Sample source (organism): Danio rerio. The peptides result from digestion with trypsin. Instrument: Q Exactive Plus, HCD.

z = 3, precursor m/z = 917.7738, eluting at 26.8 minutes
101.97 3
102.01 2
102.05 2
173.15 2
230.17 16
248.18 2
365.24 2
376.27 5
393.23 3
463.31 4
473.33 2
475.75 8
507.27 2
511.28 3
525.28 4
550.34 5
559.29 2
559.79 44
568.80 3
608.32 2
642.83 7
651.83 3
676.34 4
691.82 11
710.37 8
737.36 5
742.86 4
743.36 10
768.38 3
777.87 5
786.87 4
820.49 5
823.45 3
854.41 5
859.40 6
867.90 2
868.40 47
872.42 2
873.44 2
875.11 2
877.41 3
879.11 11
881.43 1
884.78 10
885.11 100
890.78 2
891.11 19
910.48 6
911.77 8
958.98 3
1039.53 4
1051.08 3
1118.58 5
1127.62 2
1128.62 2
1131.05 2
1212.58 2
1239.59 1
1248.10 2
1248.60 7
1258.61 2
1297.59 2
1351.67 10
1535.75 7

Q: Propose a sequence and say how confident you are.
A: [TMT6plex]-YNTEGRVS[Phospho]PSPSQESLC[Carbamidomethyl]SSK[TMT6plex] (prob. 0.99)

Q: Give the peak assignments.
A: 230.17 cleaved tag | 365.24 a1 | 376.27 y1 | 393.23 b1 | 463.31 y2 | 475.75 b6^2+ | 507.27 b2 | 525.28 b7^2+ | 550.34 y3 | 559.79 b8-H3PO4^2+ | 608.32 b3 | 651.83 b10-H3PO4^2+ | 676.34 y10^2+ | 691.82 b10-H2O^2+ | 710.37 y4 | 737.36 b4 | 768.38 y12^2+ | 823.45 y5 | 872.42 b14-H3PO4^2+ | 885.11 parent-H3PO4^3+ | 910.48 y6 | 911.77 parent-H2O^3+ | 958.98 y16-H3PO4^2+ | 1039.53 y7 | 1118.58 b8-H3PO4 | 1131.05 y19-H3PO4^2+ | 1351.67 y10 | 1535.75 y12

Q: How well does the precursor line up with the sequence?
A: We calculate m/z 917.7735, so the error is +0.3 ppm.

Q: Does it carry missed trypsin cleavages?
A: Missed sites: 1, after R6.

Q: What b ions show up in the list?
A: b1, b2, b3, b4, b6 and b7.